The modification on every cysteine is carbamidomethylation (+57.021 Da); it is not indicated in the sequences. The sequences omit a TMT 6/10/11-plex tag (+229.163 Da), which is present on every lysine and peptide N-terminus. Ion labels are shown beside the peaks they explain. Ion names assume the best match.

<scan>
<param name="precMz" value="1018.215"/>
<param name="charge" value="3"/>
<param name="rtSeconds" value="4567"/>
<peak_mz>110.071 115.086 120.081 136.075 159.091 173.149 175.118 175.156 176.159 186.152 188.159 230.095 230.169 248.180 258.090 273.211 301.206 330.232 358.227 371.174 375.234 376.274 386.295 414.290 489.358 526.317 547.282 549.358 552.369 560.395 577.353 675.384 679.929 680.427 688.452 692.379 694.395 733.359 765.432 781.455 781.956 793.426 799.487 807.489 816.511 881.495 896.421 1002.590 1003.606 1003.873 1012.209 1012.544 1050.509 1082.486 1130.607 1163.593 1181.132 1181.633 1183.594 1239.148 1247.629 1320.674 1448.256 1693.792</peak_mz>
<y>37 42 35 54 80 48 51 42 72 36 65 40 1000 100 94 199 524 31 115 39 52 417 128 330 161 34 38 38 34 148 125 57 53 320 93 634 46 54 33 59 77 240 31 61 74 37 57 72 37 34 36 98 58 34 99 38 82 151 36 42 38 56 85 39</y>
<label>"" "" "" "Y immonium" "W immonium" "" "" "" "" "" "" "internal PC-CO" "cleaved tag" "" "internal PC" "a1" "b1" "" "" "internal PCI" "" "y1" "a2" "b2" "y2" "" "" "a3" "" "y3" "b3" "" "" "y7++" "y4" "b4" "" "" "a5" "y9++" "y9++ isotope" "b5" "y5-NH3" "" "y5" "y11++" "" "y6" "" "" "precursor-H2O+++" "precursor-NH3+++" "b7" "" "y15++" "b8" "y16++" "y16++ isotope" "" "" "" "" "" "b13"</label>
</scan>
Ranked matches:
1. AIYDTPCIQAESDKWQQALK, 99%
Modifications: only the fixed ones; Molecular formula: C128[13C]12H221N30[15N]3O40S; Bond coverage: 16 of 19; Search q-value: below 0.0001; From protein: 26S proteasome non-ATPase regulatory subunit 12 (Psmd12, Q9D8W5); Species: Mus musculus; Observed mass: 3051.623 Da; Residues whose order the peaks leave open: P6-C7, A10-E11, S12-D13

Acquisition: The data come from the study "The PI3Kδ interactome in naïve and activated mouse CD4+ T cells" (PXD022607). Taxon: Mus musculus. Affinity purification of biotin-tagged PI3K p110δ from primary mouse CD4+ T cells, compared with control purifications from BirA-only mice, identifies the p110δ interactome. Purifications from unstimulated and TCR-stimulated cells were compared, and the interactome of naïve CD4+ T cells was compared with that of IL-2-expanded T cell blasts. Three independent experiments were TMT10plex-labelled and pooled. Digestion: trypsin. How were the spectra acquired? On Q Exactive Plus, using HCD.